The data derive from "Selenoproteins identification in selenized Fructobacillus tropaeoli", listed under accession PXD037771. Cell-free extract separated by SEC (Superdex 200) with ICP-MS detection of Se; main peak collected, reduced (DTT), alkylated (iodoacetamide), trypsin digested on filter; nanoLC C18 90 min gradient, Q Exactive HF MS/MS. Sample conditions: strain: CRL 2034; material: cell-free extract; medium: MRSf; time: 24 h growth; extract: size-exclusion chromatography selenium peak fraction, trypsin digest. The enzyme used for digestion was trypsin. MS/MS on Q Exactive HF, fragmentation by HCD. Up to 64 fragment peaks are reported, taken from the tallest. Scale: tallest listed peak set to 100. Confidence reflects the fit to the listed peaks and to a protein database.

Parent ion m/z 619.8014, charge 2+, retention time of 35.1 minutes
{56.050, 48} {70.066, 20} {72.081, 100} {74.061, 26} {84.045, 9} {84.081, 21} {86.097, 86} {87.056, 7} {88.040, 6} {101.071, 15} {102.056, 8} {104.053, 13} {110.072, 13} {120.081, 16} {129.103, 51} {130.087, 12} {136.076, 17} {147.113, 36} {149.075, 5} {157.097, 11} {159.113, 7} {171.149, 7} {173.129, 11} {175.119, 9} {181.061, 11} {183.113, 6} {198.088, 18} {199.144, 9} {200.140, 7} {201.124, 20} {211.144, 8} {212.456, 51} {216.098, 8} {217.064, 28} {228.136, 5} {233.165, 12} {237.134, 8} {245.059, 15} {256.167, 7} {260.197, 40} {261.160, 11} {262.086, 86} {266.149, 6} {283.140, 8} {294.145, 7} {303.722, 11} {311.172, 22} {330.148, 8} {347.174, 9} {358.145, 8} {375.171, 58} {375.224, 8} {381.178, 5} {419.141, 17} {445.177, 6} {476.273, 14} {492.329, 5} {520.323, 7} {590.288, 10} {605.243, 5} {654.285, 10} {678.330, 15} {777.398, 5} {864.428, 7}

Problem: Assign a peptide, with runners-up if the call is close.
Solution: M[+15.9949]NISVSDTDIK, almost certain

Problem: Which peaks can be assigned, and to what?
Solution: 72.081 = immonium V | 86.097 = immonium L/I | 262.086 = b(2) | 375.171 = b(3) | 129.103 = y(1)-H2O | 260.197 = y(2) | 147.113 = y(1) | 74.061 = immonium T | 311.172 = b(3)-CH4SO | 84.081 = immonium K-NH3 | 201.124 = int(IS) | 198.088 = b(2)-CH4SO | 419.141 = int(SDTD) | 245.059 = b(2)-NH3 | 678.330 = y(6) | 476.273 = y(4) | 104.053 = immonium M | 130.087 = y(1)-NH3 | 173.129 = int(IS-CO) | 347.174 = a(3) | 375.224 = y(3) | 358.145 = b(3)-NH3 | 87.056 = immonium N | 864.428 = y(8) | 200.140 = int(NI-CO) | 88.040 = immonium D | 445.177 = b(4)-NH3 | 183.113 = int(IS-H2O) | 777.398 = y(7) | 228.136 = int(NI)

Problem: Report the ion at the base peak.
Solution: m/z 72.081, ion immonium V, the immonium ion of valine.

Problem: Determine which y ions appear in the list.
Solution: y1, y2, y3, y4, y6, y7 and y8.

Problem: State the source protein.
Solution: Integral membrane protein (FTRO_0060850, A0A3F3H2E7), residues 137 to 147.